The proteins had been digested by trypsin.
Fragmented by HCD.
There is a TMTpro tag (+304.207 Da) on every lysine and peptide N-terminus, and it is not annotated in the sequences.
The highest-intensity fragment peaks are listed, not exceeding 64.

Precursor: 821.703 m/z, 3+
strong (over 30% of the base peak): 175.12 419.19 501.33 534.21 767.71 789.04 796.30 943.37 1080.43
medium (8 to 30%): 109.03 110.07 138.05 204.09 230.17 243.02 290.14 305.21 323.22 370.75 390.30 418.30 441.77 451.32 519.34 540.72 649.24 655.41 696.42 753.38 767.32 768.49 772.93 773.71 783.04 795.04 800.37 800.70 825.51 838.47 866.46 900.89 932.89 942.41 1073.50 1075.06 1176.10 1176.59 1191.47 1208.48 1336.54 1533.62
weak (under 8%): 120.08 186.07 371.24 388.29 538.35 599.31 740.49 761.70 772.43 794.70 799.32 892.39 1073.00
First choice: LT(+79.97)PGIGGM(+15.99)QQHFFDDEDR (prob. 99%)
Mods: phosphorylation on T2 and oxidation on M8
Molecular formula: C97[13C]7H157N26[15N]2O37PS
Theoretical neutral mass: 2462.0898 Da
Intensity explained: 66%
Precursor neutral mass: 2462.087 Da
Termini: one end was not made by the enzyme
Order not shown by the fragments: P3-G4, G6-M8
Peak labels:
175.12	y(1)
290.14	y(2)
419.19	y(3)
534.21	y(4)
649.24	y(5)
796.30	y(6)
943.37	y(7)
1080.43	y(8)
540.72	y(8)++
1208.48	y(9)
1336.54	y(10)
799.32	y(13)++
932.89	y(16)++
418.30	b(1)
599.31	b(2)
753.38	b(4)
866.46	b(5)
1191.47	y(9)-NH3
1533.62	y(13)-CH4SO
767.32	y(13)-CH4SO++
900.89	y(16)-CH4SO++
501.33	b(2)-H3PO4
655.41	b(4)-H3PO4
768.49	b(5)-H3PO4
825.51	b(6)-H3PO4
390.30	a(1)
838.47	a(5)
789.04	p-H3PO4+++
800.37	p-CH4SO+++
110.07	imm. H
120.08	imm. F
305.21	cleaved tag
800.70	p-CH4SO+++ iso1